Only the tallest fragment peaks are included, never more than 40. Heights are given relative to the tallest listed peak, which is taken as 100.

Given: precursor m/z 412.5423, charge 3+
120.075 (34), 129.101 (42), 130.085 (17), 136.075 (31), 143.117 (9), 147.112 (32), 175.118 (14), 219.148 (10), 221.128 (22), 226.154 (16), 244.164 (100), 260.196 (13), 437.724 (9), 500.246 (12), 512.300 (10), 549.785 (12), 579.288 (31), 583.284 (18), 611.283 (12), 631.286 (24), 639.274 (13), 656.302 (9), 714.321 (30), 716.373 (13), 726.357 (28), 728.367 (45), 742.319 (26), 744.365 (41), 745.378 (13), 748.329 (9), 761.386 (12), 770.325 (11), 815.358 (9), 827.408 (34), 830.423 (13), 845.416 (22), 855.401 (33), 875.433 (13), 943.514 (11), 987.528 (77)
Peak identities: 147.11: y1 +K; 244.16: y2 +P; 437.72: y7++; 987.53: y8 +L; 748.33: b6; 129.10: y1-H2O; 130.09: y1-NH3; 226.15: y2-H2O; 500.25: internal LRDD
Potential peptides: {"M[Oxidation]TLRDDMIPK": 0.98}
Modifications: oxidation on M1
Calculated monoisotopic mass: 1234.6050 Da
Mass error: +0.1 ppm
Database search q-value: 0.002
From protein: Bactericidal permeability-increasing protein (BPI, P17213)
Protein positions: 309-318
Neutral mass: 1234.605 Da

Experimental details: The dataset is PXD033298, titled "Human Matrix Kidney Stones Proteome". The sample was obtained from Homo sapiens. Enzymatic digestion was performed using trypsin. The peptides were measured on Orbitrap Fusion.